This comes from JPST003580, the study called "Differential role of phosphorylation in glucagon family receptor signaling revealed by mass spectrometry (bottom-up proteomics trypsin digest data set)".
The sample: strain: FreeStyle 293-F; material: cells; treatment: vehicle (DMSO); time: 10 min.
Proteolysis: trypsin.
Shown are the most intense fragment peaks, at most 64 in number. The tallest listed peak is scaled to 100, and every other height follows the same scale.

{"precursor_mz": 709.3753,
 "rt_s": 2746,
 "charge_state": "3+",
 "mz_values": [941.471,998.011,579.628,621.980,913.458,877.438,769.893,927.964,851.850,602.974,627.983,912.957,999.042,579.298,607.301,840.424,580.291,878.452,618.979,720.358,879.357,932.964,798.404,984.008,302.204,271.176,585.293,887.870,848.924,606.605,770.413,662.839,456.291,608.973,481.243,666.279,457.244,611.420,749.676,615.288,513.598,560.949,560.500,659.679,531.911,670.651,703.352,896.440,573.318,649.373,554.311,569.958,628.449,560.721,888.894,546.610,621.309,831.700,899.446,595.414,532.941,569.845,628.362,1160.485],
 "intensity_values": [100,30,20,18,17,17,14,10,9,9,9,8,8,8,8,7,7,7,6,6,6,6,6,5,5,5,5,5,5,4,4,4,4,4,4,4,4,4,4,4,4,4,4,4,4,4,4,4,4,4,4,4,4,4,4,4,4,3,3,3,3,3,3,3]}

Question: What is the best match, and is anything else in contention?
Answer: IVSRPEELREDDVGTGAGLL (prob. 99%)

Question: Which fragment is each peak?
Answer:
* 302.204 = y3
* 456.291 = b4
* 662.839 = b11++
* 720.358 = b12++
* 769.893 = b13++
* 798.404 = b14++
* 848.924 = b15++
* 877.438 = b16++
* 899.446 = y10-H2O
* 912.957 = b17++
* 913.458 = b17++ iso1
* 941.471 = b18++
* 998.011 = b19++

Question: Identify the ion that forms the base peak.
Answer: The ion b18++ accounts for m/z 941.471: the first 18 residues (IVSRPEELREDDVGTGAG), charge 2+.

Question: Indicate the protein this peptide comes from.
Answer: T-complex protein 1 subunit gamma (CCT3, P49368), residues 331 to 350.

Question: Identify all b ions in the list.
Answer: b4, b11, b12, b13, b14, b15, b16, b17, b18 and b19.

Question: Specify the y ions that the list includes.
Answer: y3.